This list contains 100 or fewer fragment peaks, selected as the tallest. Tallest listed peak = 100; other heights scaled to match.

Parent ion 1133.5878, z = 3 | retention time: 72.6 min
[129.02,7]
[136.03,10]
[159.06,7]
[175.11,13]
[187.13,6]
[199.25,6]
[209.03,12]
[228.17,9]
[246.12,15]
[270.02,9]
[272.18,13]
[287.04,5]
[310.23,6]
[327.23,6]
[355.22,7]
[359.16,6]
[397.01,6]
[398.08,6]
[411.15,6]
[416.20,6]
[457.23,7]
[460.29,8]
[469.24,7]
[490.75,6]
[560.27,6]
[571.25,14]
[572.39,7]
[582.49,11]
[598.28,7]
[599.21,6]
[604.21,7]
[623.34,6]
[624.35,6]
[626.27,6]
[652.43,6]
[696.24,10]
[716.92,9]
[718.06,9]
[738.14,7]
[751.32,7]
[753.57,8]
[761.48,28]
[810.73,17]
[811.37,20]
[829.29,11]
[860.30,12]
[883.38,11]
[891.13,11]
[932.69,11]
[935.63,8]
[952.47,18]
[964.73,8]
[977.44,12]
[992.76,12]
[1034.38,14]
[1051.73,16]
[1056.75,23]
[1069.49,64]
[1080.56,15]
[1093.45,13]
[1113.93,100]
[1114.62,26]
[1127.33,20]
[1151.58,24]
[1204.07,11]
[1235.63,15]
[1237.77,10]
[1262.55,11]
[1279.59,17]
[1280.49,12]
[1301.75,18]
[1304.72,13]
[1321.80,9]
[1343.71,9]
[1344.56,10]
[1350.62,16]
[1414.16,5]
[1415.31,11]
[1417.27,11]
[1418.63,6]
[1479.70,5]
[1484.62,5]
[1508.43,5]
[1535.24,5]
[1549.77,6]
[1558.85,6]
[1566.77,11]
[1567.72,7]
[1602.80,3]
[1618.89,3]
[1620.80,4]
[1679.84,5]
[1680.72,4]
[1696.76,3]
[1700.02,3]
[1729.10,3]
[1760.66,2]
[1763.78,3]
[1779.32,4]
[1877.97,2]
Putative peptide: RVVNPSDDPIAASQAVVLSQ[Deamidated]AQAQNSQYTLAR
Estimated probability: 0.80
Could also be: RVVNPSDDPIAASQAVVLSQAQAQNSQYTLAR via the M+1 peak, probability 0.05; something else, probability 0.15
Measured neutral mass: 3397.742 Da
Ion assignments under the best match: 136.03: imm Y, 175.11: y1, 228.17: a2 or y2-H2O, 246.12: y2, 355.22: b3, 359.16: y3, 460.29: y4, 469.24: b4, 490.75: b9++, 623.34: y5, 761.48: b15++, 811.37: b16++, 860.30: b17++, 883.38: b8, 952.47: y8, 1051.73: b21-H2O++, 1080.56: y9, 1093.45: b10, 1151.58: y10, 1235.63: b12, 1262.55: y11-NH3, 1279.59: y11, 1280.49: y11 iso1, 1304.72: b13-H2O, 1350.62: y12, 1417.27: y27++, 1479.70: y13, 1549.77: y14-NH3, 1566.77: y14, 1567.72: y14 iso1, 1602.80: b16-H2O, 1620.80: b16, 1679.84: y15, 1680.72: y15 iso1, 1877.97: y17

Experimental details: The digesting enzyme was trypsin. MS/MS on Orbitrap Fusion, fragmentation by HCD. Fragment tolerance: 0.5 m/z.